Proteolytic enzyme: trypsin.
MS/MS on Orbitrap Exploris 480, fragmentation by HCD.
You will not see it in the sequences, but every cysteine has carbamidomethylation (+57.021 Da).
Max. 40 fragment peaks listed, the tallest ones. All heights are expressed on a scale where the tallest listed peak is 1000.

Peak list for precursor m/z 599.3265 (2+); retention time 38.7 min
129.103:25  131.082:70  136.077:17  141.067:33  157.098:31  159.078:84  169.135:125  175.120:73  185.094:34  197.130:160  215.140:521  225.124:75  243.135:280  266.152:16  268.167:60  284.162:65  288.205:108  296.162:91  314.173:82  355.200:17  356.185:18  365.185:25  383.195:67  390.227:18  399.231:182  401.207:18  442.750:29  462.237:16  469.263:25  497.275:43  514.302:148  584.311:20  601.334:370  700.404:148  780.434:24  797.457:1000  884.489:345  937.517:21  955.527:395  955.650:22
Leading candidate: ELASPVSPELR
Confidence in the match: almost certain
Other possibilities: none in contention
Modified residues: none
Calculated monoisotopic mass: 1196.6401 Da
Mass error: -1.4 ppm
Bonds covered: 8 of 10
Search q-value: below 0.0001
Observed mass: 1196.638 Da
Fragment matches: 131.082 int(AS-CO) | 141.067 int(AS-H2O) | 157.098 int(SP-CO) | 159.078 int(AS) | 169.135 int(PV-CO) | 175.120 y1 | 185.094 int(SP) | 197.130 int(PV) | 215.140 a2 | 225.124 b2-H2O | 243.135 b2 | 266.152 int(SPV-H2O) | 284.162 int(SPV) | 288.205 y2 | 296.162 b3-H2O | 314.173 b3 | 355.200 int(ASPV) | 383.195 b4-H2O | 390.227 y7-H2O²⁺ | 399.231 y7²⁺ | 401.207 b4 | 442.750 y8²⁺ | 469.263 y9-H2O²⁺ | 497.275 y4-NH3 | 514.302 y4 | 584.311 y5-NH3 | 601.334 y5 | 700.404 y6 | 780.434 y7-NH3 | 797.457 y7 | 884.489 y8 | 937.517 y9-H2O | 955.527 y9